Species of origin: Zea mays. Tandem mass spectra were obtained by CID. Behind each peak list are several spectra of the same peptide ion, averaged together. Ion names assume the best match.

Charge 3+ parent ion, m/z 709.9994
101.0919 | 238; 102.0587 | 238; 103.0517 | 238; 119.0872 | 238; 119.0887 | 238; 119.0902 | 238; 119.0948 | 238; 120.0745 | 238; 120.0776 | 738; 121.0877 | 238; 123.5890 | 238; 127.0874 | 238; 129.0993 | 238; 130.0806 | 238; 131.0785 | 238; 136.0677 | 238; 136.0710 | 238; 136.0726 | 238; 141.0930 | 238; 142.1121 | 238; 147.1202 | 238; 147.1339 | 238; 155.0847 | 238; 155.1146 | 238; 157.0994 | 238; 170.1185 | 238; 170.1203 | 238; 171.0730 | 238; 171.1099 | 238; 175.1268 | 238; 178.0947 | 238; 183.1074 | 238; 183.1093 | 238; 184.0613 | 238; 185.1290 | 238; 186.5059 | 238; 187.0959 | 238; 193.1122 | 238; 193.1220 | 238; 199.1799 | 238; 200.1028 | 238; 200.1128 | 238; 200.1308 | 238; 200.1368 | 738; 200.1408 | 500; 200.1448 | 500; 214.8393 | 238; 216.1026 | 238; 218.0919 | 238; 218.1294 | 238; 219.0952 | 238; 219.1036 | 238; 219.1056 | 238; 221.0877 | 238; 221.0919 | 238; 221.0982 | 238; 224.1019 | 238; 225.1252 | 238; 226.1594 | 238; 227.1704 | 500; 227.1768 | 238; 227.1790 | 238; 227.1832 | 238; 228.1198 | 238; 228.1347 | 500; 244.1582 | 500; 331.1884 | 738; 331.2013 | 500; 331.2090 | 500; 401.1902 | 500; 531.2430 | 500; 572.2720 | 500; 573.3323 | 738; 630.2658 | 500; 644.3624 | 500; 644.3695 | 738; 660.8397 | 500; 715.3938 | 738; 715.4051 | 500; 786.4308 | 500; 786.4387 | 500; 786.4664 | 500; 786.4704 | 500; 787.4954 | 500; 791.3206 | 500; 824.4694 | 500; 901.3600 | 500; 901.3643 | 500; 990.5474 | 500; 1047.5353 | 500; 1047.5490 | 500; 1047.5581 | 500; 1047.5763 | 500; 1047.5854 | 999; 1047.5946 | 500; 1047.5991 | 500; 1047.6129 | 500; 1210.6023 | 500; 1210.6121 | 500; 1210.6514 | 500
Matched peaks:
y1-H2O+	129.0993
y3-H2O++	157.0994
a2+	200.1408
y2-H2O+	226.1594
b2+	228.1347
y2+	244.1582
a3+	331.1884
y3+	331.2013
y5+	573.3323
y6+	644.3624
y13-H2O++	660.8397
y7+	715.3938
y8+	786.4387
b8-NH3+	901.3600
y10+	990.5474
y11+	1047.5490
y12+	1210.6121
Likeliest peptide: NIMDMNAQYGGFAAAIESPK [99%]
Formula: C92H142N24O30S2 | Calculated monoisotopic mass: 2126.9765 Da | Intensity explained: 23% | Cleavages seen: 10 of 19 | Residues whose order the peaks leave open: N1-I2, M3-Q8, G11-F12, I16-E17, P19-K20